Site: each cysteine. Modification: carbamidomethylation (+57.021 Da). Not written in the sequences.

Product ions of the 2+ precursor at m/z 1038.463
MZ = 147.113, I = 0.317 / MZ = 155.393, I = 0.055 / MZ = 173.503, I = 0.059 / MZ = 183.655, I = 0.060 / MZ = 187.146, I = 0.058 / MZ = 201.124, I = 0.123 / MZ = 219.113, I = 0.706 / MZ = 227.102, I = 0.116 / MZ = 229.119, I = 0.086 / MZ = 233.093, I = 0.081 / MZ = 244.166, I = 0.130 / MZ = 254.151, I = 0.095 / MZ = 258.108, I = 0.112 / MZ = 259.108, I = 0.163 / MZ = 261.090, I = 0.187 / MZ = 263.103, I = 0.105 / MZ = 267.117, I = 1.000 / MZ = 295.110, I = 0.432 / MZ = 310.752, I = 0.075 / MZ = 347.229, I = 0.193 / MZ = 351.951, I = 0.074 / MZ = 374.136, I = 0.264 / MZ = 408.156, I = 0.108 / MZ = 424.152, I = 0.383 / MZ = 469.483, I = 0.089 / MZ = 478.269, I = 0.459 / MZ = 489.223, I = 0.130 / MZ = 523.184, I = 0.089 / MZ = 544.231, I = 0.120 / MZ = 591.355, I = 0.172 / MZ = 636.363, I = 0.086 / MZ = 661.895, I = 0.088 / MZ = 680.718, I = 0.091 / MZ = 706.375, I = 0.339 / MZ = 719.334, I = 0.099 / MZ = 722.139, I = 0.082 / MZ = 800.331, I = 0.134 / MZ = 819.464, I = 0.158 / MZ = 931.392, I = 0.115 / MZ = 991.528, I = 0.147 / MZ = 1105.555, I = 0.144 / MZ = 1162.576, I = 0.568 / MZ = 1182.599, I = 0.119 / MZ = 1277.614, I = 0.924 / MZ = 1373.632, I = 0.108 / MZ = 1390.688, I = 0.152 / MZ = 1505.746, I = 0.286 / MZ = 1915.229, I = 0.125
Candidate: YMEFDLN[+0.9840]GNGDIDIMSLK
Probability: 90%
PTMs: deamidation on N7; Molecular formula: C90H138N20O32S2; Calculated monoisotopic mass: 2074.9227 Da; Share of listed intensity explained: 61%; From protein: Allograft inflammatory factor 1 (AIF1, P55008); Position in protein: 54-71; Protein's organism: Homo sapiens; Measured neutral mass: 2074.911 Da; Order taken from the database: Y1-M2, F4-D5, N9-D11, S16-L17
Peak annotations: 147.113: y1, 201.124: int SL, 229.119: int DL, 233.093: int ME-CO, 261.090: int ME, 263.103: int FD, 267.117: a2, 295.110: b2, 347.229: y3, 408.156: int MEF, 424.152: b3, 478.269: y4, 523.184: int MEFD, 591.355: y5, 706.375: y6, 819.464: y7, 1105.555: y10, 1162.576: y11, 1277.614: y12, 1390.688: y13

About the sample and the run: Sample species: Homo sapiens. Conditions of this sample: material: colon mucosa biopsy; clinical group: rheumatoid arthritis, gastrointestinal healthy; method: label-free LC-MS/MS, Q Exactive Plus, positive DDA. The protease here was trypsin. The method of fragmentation was HCD.